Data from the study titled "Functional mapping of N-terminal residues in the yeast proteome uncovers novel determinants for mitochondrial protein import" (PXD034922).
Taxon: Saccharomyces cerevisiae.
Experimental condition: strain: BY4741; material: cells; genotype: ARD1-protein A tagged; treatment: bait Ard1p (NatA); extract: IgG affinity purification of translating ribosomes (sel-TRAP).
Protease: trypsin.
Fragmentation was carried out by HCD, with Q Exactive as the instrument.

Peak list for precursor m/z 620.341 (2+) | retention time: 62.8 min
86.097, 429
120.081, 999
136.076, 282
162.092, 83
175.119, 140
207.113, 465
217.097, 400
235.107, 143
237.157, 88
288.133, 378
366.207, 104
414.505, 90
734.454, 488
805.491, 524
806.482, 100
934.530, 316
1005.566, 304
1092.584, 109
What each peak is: 175.12 is y1 +R, 734.45 is y6, 805.49 is y7 +A, 934.53 is y8 +E, 1005.57 is y9 +A, 235.11 is b2 +FS, 217.10 is b2-H2O, 288.13 is b3-H2O, 207.11 is a2, 86.10 is Imm-L/I, 120.08 is Imm-F
Candidates:
1. FSAEALSFLVR, high
PTMs: none
Calculated mass: 1238.6659 Da
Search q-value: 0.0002
Taxon: Saccharomyces cerevisiae
Stretches of unproven order: F1-S2, L6-V10